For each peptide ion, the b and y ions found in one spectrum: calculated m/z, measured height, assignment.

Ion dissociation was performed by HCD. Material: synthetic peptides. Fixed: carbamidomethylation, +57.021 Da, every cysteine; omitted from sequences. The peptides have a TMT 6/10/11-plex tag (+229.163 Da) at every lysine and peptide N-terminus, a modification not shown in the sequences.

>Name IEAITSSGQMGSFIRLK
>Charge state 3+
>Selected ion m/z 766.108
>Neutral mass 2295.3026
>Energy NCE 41
| 343.254 | 0.80 | = b(1),
| 376.276 | 0.86 | = y(1),
| 472.297 | 0.83 | = b(2),
| 489.360 | 0.37 | = y(2),
| 525.337 | 0.09 | = y(7)++,
| 543.334 | 1.00 | = b(3),
| 645.461 | 0.06 | = y(3),
| 656.418 | 0.60 | = b(4),
| 683.397 | 0.11 | = y(10)++,
| 726.913 | 0.09 | = y(11)++,
| 757.466 | 0.26 | = b(5),
| 770.429 | 0.14 | = y(12)++,
| 820.953 | 0.23 | = y(13)++,
| 844.498 | 0.17 | = b(6),
| 877.495 | 0.09 | = y(14)++,
| 904.482 | 0.11 | = b(15)++,
| 913.014 | 0.11 | = y(15)++,
| 1116.610 | 0.14 | = b(9),
| 1180.707 | 0.11 | = y(8),
| 1365.787 | 0.09 | = y(10),
| 1640.899 | 0.09 | = y(13)

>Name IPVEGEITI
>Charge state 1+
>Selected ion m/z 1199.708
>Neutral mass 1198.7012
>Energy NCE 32
| 233.150 | 0.03 | = y(2),
| 343.254 | 1.00 | = b(1),
| 440.307 | 0.08 | = b(2),
| 539.375 | 0.17 | = b(3),
| 668.418 | 0.24 | = b(4),
| 725.440 | 0.07 | = b(5),
| 854.482 | 0.41 | = b(6),
| 857.461 | 0.23 | = y(8),
| 967.566 | 0.22 | = b(7),
| 1068.614 | 0.10 | = b(8)

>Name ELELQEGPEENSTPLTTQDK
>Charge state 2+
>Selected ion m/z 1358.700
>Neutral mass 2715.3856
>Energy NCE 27
| 359.213 | 0.15 | = b(1),
| 376.276 | 1.00 | = y(1),
| 472.297 | 0.15 | = b(2),
| 491.303 | 0.15 | = y(2),
| 601.339 | 0.38 | = b(3),
| 619.361 | 0.15 | = y(3),
| 714.424 | 0.35 | = b(4),
| 720.409 | 0.23 | = y(4),
| 821.457 | 0.23 | = y(5),
| 842.482 | 0.42 | = b(5),
| 971.525 | 0.77 | = b(6),
| 1028.546 | 0.27 | = b(7),
| 1031.593 | 0.81 | = y(7),
| 1132.641 | 0.12 | = y(8),
| 1219.673 | 0.12 | = y(9),
| 1254.641 | 0.12 | = b(9),
| 1333.716 | 0.15 | = y(10),
| 1383.684 | 0.12 | = b(10),
| 1462.759 | 0.08 | = y(11),
| 1497.727 | 0.04 | = b(11),
| 1685.807 | 0.12 | = b(13),
| 1688.854 | 0.08 | = y(13),
| 1745.875 | 0.12 | = y(14),
| 1874.918 | 0.04 | = y(15)